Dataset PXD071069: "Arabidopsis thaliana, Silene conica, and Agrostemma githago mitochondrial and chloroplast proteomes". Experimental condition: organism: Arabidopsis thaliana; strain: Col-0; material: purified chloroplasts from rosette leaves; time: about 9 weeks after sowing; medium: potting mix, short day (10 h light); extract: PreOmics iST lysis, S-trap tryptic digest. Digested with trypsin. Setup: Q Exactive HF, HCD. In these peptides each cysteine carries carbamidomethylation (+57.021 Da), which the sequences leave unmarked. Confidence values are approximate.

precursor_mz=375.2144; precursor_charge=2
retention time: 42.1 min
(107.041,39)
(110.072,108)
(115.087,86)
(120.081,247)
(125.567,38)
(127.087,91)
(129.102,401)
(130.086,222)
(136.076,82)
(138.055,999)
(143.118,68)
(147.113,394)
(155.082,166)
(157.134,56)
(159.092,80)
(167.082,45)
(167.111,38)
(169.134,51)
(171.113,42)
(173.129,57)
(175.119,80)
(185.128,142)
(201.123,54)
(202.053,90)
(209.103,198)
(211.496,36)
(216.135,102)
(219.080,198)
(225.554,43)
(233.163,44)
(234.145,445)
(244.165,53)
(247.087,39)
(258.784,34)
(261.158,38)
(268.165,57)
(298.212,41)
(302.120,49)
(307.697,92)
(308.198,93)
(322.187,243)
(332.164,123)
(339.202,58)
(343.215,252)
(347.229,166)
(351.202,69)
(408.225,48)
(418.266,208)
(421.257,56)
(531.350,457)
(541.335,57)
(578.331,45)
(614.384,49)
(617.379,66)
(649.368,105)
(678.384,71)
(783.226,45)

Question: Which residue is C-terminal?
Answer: It is lysine (K).

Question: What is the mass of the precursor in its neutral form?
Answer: The calculation (m/z − 1.00728) × 2 returns 748.414 Da.

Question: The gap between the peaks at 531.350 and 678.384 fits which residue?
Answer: The match is methionine (M) with oxidation: gap 147.034, residue mass 147.035.

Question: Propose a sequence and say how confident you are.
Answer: AM[Oxidation]LALSK
Reliability: 99%
Could also be: n/a

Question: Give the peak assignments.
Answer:
- 129.102: y1-H2O
- 130.086: y1-NH3
- 147.113: y1
- 155.082: b2-CH4SO
- 201.123: y4-NH3^2
- 216.135: y2-H2O
- 219.080: b2
- 234.145: y2
- 268.165: b3-CH4SO
- 298.212: int(LAL)
- 332.164: b3
- 339.202: b4-CH4SO
- 343.215: p-CH4SO^2
- 347.229: y3
- 418.266: y4
- 531.350: y5
- 614.384: y6-CH4SO
- 678.384: y6

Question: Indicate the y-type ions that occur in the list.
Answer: y1, y2, y3, y4, y5 and y6.

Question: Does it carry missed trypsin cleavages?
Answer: Zero.